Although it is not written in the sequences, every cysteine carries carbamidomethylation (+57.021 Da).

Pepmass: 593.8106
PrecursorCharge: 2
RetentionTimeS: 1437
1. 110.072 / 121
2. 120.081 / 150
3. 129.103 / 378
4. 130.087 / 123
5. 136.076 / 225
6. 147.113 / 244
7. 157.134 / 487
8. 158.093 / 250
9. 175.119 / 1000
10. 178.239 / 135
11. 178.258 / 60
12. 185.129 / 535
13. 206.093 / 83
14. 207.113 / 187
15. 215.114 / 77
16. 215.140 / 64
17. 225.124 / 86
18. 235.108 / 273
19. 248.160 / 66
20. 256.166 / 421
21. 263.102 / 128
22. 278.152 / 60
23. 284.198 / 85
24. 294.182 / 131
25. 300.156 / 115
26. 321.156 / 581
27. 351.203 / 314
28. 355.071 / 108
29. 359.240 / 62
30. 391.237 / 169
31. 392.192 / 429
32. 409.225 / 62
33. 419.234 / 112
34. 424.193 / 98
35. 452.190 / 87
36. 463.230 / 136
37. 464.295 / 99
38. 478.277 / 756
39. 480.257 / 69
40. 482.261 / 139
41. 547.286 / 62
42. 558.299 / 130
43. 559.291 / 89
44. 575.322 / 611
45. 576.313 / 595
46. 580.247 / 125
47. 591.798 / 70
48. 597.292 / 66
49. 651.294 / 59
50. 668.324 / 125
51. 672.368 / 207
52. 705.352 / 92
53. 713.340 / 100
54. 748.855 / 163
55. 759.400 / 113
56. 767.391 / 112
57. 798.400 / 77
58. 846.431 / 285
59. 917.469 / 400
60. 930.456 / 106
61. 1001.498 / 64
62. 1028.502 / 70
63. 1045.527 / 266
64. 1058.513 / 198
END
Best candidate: KGAYVADFSTK
Match confidence: fairly high, 90%
Modified residues: none | Molecular formula: C54H83N13O17 | Calculated monoisotopic mass: 1185.6030 Da | Share of listed intensity explained: 17% | Cleavages seen: 9 of 10 | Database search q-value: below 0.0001 | Observed mass: 1185.607 Da | Order not shown by the fragments: F8-S9
Matched peaks:
147.113: y1 +K
248.160: y2 +T
482.261: y4 +FS
597.292: y5 +D
668.324: y6 +A
767.391: y7 +V
930.456: y8 +Y
1001.498: y9 +A
1058.513: y10 +G
705.352: b7
129.103: y1-H2O
130.087: y1-NH3
651.294: y6-NH3
120.081: Imm-F
136.076: Imm-Y
Apparently also in the isolation window: ALVAGEGHQASSPSEAIR [z=3] - y1 175.119, b2 185.129, b3 284.198, y3 359.240, y6 672.368, y7 759.400, y8 846.431, y9 917.469, y10 1045.527

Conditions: The sample was prepared from Moorella thermoacetica ATCC 39073. Proteins extracted with 1% SDS and 8 M urea, sonicated, trypsin digested, C18 spin column cleanup; EASY-nano-LC 1200 coupled to Orbitrap Fusion Lumos, DDA, label-free. Sample details: strain: ATCC 39073. Proteins were digested with trypsin. Fragmentation by HCD; spectra measured on Orbitrap Fusion Lumos.